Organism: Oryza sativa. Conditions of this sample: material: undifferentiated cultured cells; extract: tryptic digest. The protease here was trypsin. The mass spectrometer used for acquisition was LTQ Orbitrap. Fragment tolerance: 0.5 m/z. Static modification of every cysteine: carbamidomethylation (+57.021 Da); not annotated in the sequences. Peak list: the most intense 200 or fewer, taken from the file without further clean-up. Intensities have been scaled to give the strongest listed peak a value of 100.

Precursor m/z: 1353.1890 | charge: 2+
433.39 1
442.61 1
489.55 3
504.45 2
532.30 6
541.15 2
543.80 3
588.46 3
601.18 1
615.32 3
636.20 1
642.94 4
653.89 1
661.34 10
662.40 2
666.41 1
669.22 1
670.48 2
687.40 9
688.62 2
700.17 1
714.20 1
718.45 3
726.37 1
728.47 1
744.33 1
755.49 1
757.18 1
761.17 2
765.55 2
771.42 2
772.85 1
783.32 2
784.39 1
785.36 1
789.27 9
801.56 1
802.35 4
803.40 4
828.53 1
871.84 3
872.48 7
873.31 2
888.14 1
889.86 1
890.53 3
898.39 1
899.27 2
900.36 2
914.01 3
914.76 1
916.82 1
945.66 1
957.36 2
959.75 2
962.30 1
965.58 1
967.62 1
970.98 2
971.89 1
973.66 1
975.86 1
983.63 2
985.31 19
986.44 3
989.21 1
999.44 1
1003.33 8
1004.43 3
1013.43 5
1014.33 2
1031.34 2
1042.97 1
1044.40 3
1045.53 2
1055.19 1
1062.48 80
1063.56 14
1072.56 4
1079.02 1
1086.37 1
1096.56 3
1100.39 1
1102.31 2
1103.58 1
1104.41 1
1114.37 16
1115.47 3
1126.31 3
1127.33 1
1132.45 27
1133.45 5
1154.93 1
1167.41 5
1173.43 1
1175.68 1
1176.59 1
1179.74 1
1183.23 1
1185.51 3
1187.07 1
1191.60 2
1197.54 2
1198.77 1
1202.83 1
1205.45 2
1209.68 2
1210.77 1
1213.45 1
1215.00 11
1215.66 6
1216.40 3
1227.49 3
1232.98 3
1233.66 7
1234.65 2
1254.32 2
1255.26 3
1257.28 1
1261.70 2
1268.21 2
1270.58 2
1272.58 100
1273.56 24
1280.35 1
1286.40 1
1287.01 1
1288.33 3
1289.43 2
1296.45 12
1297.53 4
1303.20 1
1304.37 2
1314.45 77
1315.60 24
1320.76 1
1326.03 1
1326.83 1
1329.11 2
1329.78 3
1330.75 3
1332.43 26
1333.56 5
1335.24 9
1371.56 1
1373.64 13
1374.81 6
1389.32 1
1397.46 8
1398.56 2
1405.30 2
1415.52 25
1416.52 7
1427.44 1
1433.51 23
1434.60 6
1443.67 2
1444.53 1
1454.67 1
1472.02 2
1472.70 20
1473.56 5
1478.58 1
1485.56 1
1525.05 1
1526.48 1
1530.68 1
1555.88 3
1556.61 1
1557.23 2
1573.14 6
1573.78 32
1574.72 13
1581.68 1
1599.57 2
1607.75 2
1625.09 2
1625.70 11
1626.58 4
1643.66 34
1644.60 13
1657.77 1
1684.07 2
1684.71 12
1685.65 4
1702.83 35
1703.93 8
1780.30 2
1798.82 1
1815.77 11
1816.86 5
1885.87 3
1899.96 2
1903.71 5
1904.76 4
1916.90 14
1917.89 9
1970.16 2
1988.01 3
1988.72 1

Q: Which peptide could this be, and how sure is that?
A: PGFMVEGATLETVTPIPYDVVNDLK (very strong, 98%)

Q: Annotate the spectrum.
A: 802.35 y7; 1062.48 y9; 1272.58 y11; 1373.64 y12; 1472.70 y13; 1573.78 y14; 1702.83 y15; 1815.77 y16; 1916.90 y17; 1988.01 y18; 532.30 b5; 661.34 b6; 789.27 b8; 1003.33 b10; 1132.45 b11; 1332.43 b13; 1433.51 b14; 1643.66 b16; 1903.71 b18; 1044.40 y9-H2O; 1684.71 y15-H2O; 985.31 b10-H2O; 1114.37 b11-H2O; 1314.45 b13-H2O; 1415.52 b14-H2O; 1625.70 b16-H2O; 1885.87 b18-H2O; 1205.45 a12; 687.40 y6 or y12^2; 662.40 b6 M+1; 986.44 b10-H2O M+1; 1004.43 b10 M+1; 1045.53 y9-H2O M+1; 1063.56 y9 M+1; 1115.47 b11-H2O M+1; 1133.45 b11 M+1; 1273.56 y11 M+1; 1315.60 b13-H2O M+1; 1333.56 b13 M+1; 1374.81 y12 M+1; 1416.52 b14-H2O M+1; 1434.60 b14 M+1; 1473.56 y13 M+1; 1574.72 y14 M+1; 1626.58 b16-H2O M+1; 1644.60 b16 M+1; 1685.65 y15-H2O M+1; 1703.93 y15 M+1; 1816.86 y16 M+1; 1904.76 b18 M+1; 1917.89 y17 M+1

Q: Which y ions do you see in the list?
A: y7, y9, y11, y12, y13, y14, y15, y16, y17 and y18.